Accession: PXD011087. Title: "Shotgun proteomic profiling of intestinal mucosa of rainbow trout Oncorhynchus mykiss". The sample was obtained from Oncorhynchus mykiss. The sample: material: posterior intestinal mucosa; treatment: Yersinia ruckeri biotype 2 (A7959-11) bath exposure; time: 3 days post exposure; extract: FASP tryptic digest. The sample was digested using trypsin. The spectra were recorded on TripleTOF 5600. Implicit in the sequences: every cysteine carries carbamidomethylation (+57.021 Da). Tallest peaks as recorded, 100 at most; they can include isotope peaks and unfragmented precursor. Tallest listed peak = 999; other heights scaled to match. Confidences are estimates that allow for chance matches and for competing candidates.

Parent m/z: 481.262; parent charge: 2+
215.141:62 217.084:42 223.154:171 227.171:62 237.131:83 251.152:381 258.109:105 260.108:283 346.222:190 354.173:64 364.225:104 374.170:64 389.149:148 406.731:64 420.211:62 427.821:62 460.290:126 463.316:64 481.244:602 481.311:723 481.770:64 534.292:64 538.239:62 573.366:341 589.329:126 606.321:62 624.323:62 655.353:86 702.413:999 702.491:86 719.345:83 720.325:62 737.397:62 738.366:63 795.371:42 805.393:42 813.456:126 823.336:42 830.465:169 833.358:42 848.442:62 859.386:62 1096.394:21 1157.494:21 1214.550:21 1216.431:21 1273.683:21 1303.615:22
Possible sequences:
1. MQEIVVSR	0.95
Modified residues: none; Elemental formula: C40H72N12O13S; Calculated monoisotopic mass: 960.5063 Da; Explained intensity: 37%; Bond coverage: 4 of 7; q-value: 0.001; Precursor neutral mass: 960.509 Da
Fragment annotation: 702.413 = y6, 573.366 = y5, 260.108 = b2, 830.465 = y7, 389.149 = b3, 460.290 = y4, 813.456 = y7-NH3, 258.109 = internal QE, 406.731 = y7-H2O 2+